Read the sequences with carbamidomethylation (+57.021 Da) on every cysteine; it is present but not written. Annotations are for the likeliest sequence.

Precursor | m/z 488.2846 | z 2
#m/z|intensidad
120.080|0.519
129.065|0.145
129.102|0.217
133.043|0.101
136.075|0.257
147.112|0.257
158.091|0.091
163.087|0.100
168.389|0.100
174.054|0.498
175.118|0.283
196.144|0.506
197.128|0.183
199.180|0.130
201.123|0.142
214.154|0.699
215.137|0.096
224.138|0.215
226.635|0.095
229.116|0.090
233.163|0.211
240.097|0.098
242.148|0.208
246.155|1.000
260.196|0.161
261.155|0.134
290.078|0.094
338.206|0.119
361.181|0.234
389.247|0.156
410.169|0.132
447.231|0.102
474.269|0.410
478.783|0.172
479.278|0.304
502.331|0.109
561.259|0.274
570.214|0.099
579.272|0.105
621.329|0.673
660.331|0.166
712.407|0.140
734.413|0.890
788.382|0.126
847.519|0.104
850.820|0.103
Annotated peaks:
120.080: imm(F)
158.091: y1-NH3
175.118: y1
201.123: int(ID-CO)
214.154: a2
224.138: b2-H2O
229.116: int(ID)
242.148: b2
246.155: y2
338.206: b3-NH3
361.181: y3
474.269: y4
479.278: p-H2O 2+
621.329: y5
712.407: b6-H2O
734.413: y6
First choice: QILFIDAR
Estimated probability: 99%
Modifications: none | Chemical formula: C45H74N12O12 | Monoisotopic mass: 974.5549 Da | Mass error: -0.3 ppm | Bonds covered: 6 of 7 | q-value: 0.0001 | Protein: Acyl-coenzyme A diphosphatase FITM2 (fitm-2, Q5CZ37) | Residues: 37-44 | Neutral mass: 974.555 Da

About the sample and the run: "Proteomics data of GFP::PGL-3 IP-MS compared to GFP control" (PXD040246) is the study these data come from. The biological source of the sample is Caenorhabditis elegans. Immunoprecipitation-mass spectrometry was used to identify protein components of PGL granules in heat-stressed Caenorhabditis elegans embryos. GFP::PGL-3 was pulled down with GFP-Trap beads from extracts of embryos grown at 26 °C and compared with a GFP-only control pull-down. Sample conditions: material: embryos; treatment: heat stress (26 °C); extract: GFP-Trap immunoprecipitation. Proteins were proteolysed with trypsin. Acquired on Orbitrap Exploris 480 with HCD.